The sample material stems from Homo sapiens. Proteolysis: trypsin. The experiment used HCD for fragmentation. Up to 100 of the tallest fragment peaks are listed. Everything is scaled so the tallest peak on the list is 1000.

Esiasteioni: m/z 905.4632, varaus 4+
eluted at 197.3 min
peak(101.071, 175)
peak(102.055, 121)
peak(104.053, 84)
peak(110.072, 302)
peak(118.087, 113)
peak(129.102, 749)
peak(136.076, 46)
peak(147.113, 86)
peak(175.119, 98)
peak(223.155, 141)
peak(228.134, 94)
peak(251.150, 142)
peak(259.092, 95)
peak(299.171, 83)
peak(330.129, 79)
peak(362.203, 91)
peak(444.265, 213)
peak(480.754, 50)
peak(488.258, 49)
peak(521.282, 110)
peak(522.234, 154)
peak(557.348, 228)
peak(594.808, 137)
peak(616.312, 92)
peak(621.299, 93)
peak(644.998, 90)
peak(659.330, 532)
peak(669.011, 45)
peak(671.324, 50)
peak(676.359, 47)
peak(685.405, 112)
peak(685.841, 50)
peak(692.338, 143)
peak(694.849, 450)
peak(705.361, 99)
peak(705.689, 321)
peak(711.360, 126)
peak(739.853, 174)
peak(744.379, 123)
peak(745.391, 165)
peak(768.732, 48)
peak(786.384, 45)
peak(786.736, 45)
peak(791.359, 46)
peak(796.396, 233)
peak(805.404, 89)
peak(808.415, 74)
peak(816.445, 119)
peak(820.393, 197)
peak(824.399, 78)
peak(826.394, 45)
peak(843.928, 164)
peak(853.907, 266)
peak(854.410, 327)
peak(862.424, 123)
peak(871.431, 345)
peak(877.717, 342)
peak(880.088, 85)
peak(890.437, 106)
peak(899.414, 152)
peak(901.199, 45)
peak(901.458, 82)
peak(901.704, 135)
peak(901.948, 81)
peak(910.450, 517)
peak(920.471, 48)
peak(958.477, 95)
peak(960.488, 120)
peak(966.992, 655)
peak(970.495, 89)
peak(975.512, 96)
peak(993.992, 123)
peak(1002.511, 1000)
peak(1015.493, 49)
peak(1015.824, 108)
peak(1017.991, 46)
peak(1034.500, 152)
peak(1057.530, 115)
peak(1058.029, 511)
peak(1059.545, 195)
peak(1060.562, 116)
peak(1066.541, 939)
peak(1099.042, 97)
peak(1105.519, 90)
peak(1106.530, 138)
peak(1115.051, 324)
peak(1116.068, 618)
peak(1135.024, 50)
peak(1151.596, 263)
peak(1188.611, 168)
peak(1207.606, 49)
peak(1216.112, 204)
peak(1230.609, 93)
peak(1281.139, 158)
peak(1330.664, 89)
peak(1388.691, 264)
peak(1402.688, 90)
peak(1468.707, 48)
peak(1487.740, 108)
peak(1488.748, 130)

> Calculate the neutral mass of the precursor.
A neutral mass of 3617.824 Da follows from (m/z − 1.00728) × 4.

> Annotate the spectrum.
* 101.071 = Q immonium
* 102.055 = E immonium
* 104.053 = M immonium
* 110.072 = H immonium
* 175.119 = y1
* 223.155 = int LH-CO
* 228.134 = int VQ
* 251.150 = int LH
* 259.092 = int EE
* 299.171 = int AVQ
* 330.129 = int EEA
* 444.265 = b4
* 480.754 = b9^2+
* 488.258 = y8^2+
* 521.282 = b10-H2O^2+
* 557.348 = b5
* 594.808 = b11^2+
* 644.998 = y16^3+
* 659.330 = b12^2+
* 671.324 = y11^2+
* 676.359 = y5
* 685.405 = b6
* 685.841 = b13-H2O^2+
* 694.849 = b13^2+
* 711.360 = y18^3+
* 739.853 = y12^2+
* 744.379 = b14^2+
* 796.396 = y13^2+
* 805.404 = y6
* 808.415 = b15^2+
* 816.445 = b7
* 843.928 = b16^2+
* 853.907 = y14^2+
* 854.410 = y14^2+ 13C
* 862.424 = y7
* 901.199 = prec-NH3^4+
* 910.450 = y15^2+
* 958.477 = y8-NH3
* 966.992 = y16^2+
* 975.512 = y8
* 993.992 = y17-NH3^2+
* 1002.511 = y17^2+
* 1057.530 = y18-H2O^2+
* 1058.029 = y18-NH3^2+
* 1066.541 = y18^2+
* 1116.068 = y19^2+
* 1151.596 = y20^2+
* 1188.611 = b11
* 1207.606 = y21-NH3^2+
* 1216.112 = y21^2+
* 1388.691 = b13

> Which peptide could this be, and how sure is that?
KMALIQMGSVEEAVQALIDLHNHDLGENHHLR, probability 99%

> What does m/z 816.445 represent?
m/z 816.445 is assigned as b7, that is, the first 7 residues (KMALIQM), charge 1+.

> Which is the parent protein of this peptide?
Polypyrimidine tract-binding protein 1 (PTBP1, P26599), residues 518 to 549.

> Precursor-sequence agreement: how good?
Calculated m/z: 905.4622; error: +1.2 ppm.